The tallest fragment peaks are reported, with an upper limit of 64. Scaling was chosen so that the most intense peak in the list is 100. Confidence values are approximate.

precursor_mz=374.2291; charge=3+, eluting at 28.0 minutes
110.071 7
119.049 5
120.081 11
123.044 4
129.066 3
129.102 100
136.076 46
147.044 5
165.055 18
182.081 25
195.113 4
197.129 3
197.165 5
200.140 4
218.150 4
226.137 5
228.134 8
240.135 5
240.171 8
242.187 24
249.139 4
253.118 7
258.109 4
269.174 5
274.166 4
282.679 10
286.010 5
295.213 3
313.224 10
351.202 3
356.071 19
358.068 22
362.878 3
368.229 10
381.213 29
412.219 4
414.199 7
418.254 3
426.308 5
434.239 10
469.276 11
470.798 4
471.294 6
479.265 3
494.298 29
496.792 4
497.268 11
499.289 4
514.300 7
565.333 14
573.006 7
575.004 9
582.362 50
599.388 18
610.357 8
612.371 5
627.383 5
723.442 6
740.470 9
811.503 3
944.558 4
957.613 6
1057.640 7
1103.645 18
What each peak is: y1 +Y = 182.08, y2 +A = 253.12, y3 +K = 381.21, y4 +I = 494.30, y8++ = 496.79, b2++ +KK = 129.10, b4 +QE = 514.30, b5 +I = 627.38, b6 +I = 740.47, b2-NH3 = 240.17, b4-NH3 = 497.27, b4-NH3++ = 249.14, b5-NH3 = 610.36, b6-NH3 = 723.44, a5 = 599.39, precursor-H2O+++ = 368.23, int(KA) = 200.14, int(IK) = 242.19, int(QE) = 258.11, int(IKA) = 313.22, int(IIKA) = 426.31, int(KQEI) = 499.29, Imm-Y = 136.08
Top hit: KKQEIIKAY
Match probability: 99%
Could also be: none in contention
Chemical formula: C52H89N13O14; Error: +0.2 ppm; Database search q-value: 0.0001; Protein match: DnaJ homolog subfamily C member 3 (DNAJC3, Q13217); Organism: Homo sapiens; Neutral mass: 1119.665 Da; Order not fixed by the main ion series: Q3-E4

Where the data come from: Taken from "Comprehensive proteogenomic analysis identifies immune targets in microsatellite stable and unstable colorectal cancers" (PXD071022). The sample under study is from Homo sapiens. Conditions of this sample: material: primary tumor tissue (colon); clinical group: colorectal adenocarcinoma; extract: HLA class I peptides (W6/32 immunoprecipitation). These are peptides measured without any protease digest. Which instrument? Orbitrap Ascend.